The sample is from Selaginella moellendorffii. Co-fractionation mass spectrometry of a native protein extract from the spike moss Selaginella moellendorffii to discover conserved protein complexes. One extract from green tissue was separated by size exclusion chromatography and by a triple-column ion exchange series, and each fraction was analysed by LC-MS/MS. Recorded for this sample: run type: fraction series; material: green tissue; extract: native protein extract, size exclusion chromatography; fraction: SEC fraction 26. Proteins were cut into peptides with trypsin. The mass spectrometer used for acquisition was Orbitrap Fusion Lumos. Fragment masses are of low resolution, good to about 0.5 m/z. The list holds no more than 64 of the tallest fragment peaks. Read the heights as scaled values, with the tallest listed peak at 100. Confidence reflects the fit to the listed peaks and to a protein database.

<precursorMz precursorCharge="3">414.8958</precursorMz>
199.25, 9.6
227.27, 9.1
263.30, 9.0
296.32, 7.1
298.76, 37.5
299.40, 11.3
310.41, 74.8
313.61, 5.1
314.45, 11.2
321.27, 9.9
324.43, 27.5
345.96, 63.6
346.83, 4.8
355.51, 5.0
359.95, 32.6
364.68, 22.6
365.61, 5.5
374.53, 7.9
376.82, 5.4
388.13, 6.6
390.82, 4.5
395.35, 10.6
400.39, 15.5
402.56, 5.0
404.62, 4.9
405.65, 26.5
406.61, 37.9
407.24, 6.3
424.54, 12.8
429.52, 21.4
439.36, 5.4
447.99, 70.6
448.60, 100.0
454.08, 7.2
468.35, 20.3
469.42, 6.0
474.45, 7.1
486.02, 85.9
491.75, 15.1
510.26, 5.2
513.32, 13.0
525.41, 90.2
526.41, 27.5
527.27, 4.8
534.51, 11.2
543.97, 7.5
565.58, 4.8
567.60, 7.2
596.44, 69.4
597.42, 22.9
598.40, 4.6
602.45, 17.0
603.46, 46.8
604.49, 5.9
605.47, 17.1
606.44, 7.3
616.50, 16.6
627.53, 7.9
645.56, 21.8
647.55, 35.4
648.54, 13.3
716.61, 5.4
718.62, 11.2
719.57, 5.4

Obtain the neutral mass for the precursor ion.
Using (m/z − 1.00728) × 3, the mass is 1241.666 Da.

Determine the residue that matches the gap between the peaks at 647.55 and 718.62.
The interval measures 71.07 and matches alanine (A), residue mass 71.04.

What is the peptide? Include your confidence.
LKEYIAGFSSK
Reliability: 0.90

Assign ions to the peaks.
y3+ +SSK = 321.27 | y4+ +F = 468.35 | y5+ +G = 525.41 | y5++ = 263.30 | y6+ +A = 596.44 | y6++ = 298.76 | y7++ +I = 355.51 | y10++ +KEY = 565.58 | b4+ = 534.51 | b5+ +I = 647.55 | b5++ = 324.43 | b6+ +A = 718.62 | b6++ = 359.95 | y4+ iso1 = 469.42 | y5+ iso1 = 526.41 | y6+ iso1 = 597.42 | b5+ iso1 = 648.54 | b6+ iso1 = 719.57

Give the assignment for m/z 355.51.
You are looking at y7++ at m/z 355.51, which corresponds to the last 7 residues (IAGFSSK), charge 2+.

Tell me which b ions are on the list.
b4, b5 and b6.

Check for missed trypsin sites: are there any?
n = 1; after K2.

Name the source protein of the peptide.
glutathione transferase (SELMODRAFT_165383, D8QU96), residues 211 to 221.